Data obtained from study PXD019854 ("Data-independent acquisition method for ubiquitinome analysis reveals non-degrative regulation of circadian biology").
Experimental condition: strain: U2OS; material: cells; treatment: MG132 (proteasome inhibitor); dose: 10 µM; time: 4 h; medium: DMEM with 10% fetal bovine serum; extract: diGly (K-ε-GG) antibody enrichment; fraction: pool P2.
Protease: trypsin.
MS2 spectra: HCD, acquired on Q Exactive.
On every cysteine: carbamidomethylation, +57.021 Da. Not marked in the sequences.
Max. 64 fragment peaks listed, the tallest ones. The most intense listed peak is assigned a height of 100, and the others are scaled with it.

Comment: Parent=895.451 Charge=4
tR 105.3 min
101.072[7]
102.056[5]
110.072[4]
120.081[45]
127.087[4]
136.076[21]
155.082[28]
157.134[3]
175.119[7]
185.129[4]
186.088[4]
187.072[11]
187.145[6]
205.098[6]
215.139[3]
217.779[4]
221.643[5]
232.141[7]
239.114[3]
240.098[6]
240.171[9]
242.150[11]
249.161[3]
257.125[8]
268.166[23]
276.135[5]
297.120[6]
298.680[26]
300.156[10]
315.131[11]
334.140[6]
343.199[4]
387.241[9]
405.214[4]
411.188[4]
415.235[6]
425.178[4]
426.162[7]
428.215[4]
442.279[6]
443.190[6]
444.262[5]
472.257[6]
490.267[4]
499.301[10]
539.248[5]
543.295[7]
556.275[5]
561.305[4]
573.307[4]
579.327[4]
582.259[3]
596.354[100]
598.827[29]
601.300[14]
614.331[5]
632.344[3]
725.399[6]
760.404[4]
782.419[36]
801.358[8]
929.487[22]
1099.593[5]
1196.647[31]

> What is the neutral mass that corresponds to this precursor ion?
Mass (neutral) 3577.775 Da, computed as (m/z − 1.00728) × 4.

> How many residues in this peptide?
Residue count: 33.

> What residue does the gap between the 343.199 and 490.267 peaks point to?
The step is 147.068; phenylalanine (F) has residue mass 147.068 and matches it.

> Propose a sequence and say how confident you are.
LAGTFAAQENCFQYLQQGELLPGLFGEPGPLGR
P(correct): 99%

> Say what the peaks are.
Q immonium (101.072) | E immonium (102.056) | F immonium (120.081) | PG-CO internal (127.087) | Y immonium (136.076) | PG internal (155.082) | a2 (157.134) | y1 (175.119) | b2 (185.129) | QG internal (186.088) | GE internal (187.072) | FG internal (205.098) | y4++ (221.643) | y2 (232.141) | b3 (242.150) | QQ internal (257.125) | LPG internal (268.166) | FQ internal (276.135) | QGE-H2O internal (297.120) | y6++ (298.680) | GEL internal (300.156) | QGE internal (315.131) | FGE internal (334.140) | b4 (343.199) | QYL internal (405.214) | PGLF internal (415.235) | QGEL internal (428.215) | y4 (442.279) | AQEN internal (443.190) | b5-H2O (472.257) | b5 (490.267) | y5 (499.301) | b6-H2O (543.295) | b6 (561.305) | y6-NH3 (579.327) | y6 (596.354) | y12++ (598.827) | PGLFGE internal (601.300) | b7-H2O (614.331) | b7 (632.344) | y7 (725.399) | b8 (760.404) | y8 (782.419) | y9 (929.487) | y11 (1099.593) | y12 (1196.647)

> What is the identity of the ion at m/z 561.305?
The peak at m/z 561.305 is the ion b6, which here means the first 6 residues (LAGTFA), charge 1+.

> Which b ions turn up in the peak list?
b2, b3, b4, b5, b6, b7 and b8.

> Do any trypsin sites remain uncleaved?
Zero missed sites.

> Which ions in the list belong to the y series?
y1, y2, y4, y5, y6, y7, y8, y9, y11 and y12.